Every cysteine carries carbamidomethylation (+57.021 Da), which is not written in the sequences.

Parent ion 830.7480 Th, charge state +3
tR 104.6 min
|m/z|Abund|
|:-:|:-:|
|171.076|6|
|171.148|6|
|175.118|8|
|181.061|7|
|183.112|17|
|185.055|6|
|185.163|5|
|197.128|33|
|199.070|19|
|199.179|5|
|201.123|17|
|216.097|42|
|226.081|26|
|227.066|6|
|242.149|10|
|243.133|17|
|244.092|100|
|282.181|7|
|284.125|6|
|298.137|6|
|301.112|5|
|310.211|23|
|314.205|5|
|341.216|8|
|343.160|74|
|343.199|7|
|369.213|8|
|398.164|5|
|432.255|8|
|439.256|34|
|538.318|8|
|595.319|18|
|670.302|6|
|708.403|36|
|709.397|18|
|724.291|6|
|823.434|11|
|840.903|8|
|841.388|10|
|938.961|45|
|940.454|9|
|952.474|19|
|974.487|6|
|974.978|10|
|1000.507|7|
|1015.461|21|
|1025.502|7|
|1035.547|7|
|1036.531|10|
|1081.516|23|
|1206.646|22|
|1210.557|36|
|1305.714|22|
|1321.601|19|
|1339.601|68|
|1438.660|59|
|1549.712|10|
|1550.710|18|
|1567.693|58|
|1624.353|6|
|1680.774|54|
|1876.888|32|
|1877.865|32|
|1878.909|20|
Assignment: NEVVTAPVLEVEEEEDLYKER (confidence 99%)
Calculated monoisotopic mass: 2489.2173 Da; Explained intensity: 67%; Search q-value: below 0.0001; Residues the ladder does not order: N1-E2, V4-T5, P7-V8, K19-E20
What each peak is: 175.118 = y1 +R, 432.255 = y3 +KE, 595.319 = y4 +Y, 708.403 = y5 +L, 823.434 = y6 +D, 952.474 = y7 +E, 1081.516 = y8 +E, 1210.557 = y9 +E, 1339.601 = y10 +E, 670.302 = y10++, 1438.660 = y11 +V, 1567.693 = y12 +E, 840.903 = y13++ +L, 938.961 = y15++ +PV, 974.487 = y16++ +A, 244.092 = b2 +NE, 343.160 = b3 +V, 1321.601 = y10-H2O, 1549.712 = y12-H2O, 226.081 = b2-H2O, 227.066 = b2-NH3, 216.097 = a2, 183.112 = int VT-H2O, 197.128 = int PV, 201.123 = int VT, 243.133 = int LE, 310.211 = int PVL, 369.213 = int VTAP, 439.256 = int PVLE, 1550.710 = y12-H2O M+1

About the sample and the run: Material from Mytilus edulis was analysed. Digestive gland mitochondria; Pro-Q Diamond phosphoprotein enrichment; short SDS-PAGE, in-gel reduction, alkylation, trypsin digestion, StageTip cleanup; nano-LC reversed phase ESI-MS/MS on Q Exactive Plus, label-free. Sample details: material: digestive gland mitochondria; extract: phosphoprotein enrichment; treatment: hypoxia-reoxygenation (10 min anoxia, 15 min reoxygenation). Digested with trypsin.